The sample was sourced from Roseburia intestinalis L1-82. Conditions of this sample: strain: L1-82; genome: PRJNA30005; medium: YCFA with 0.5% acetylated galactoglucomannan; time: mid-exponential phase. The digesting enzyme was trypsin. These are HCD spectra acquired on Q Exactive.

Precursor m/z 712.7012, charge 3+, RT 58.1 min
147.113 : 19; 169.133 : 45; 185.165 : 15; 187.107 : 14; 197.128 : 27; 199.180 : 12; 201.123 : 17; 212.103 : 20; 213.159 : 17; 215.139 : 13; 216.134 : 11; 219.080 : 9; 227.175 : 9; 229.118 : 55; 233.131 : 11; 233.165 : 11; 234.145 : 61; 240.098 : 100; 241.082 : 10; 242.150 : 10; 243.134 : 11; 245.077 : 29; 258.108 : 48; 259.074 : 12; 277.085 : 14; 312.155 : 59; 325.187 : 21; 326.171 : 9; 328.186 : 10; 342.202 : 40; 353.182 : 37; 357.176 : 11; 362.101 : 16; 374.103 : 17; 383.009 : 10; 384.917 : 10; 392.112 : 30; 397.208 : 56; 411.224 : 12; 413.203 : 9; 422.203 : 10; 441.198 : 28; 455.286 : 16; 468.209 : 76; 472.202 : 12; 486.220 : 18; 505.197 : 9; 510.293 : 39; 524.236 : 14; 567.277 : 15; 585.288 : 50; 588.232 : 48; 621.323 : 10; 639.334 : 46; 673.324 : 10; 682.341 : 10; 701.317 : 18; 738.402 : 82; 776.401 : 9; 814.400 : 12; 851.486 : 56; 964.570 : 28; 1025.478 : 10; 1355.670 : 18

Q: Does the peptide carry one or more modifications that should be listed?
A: Yes, the peptide carries oxidation on M10.

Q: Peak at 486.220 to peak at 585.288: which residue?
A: For a gap of 99.068, the match is valine (V), with residue mass 99.068.

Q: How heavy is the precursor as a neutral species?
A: 2135.082 Da, i.e. (m/z − 1.00728) × 3.

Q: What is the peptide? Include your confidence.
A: EQIDVPVDEM[Oxidation]LIVELYSK (prob. 99%)

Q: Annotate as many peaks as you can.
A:
240.098 b2-H2O
738.402 y6
468.209 b4-H2O
234.145 y2
312.155 int(DVP)
397.208 y3
851.486 y7
229.118 int(ID)
585.288 b5
258.108 b2
588.232 int(PVDEM[Oxidation])
639.334 y5
169.133 int(VP-CO)
342.202 int(IVE)
510.293 y4
353.182 b3-H2O
392.112 int(DEM[Oxidation])
245.077 int(DE)
441.198 int(PVDE)
964.570 y8
197.128 int(VP)
147.113 y1
486.220 b4
1355.670 y11
701.317 int(PVDEM[Oxidation]L)
213.159 int(IV)
201.123 int(ID-CO)
374.103 int(DEM[Oxidation]-H2O)
455.286 int(LIVE)
567.277 b5-H2O
185.165 int(IV-CO)
277.085 int(EM[Oxidation])
215.139 int(EL-CO)
199.180 int(LI-CO)
411.224 int(DVPV)
259.074 int(EM[Oxidation]-H2O)
216.134 y2-H2O
243.134 int(EL)
357.176 int(QID)
1025.478 b9
242.150 int(QI)
241.082 b2-NH3
328.186 int(IDV)
621.323 y5-H2O
682.341 b6
505.197 int(DEM[Oxidation]L)
776.401 y13^2+
227.175 int(LI)

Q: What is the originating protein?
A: Small ribosomal subunit protein uS4 (rpsD, C7GCX6), residues 180 to 197.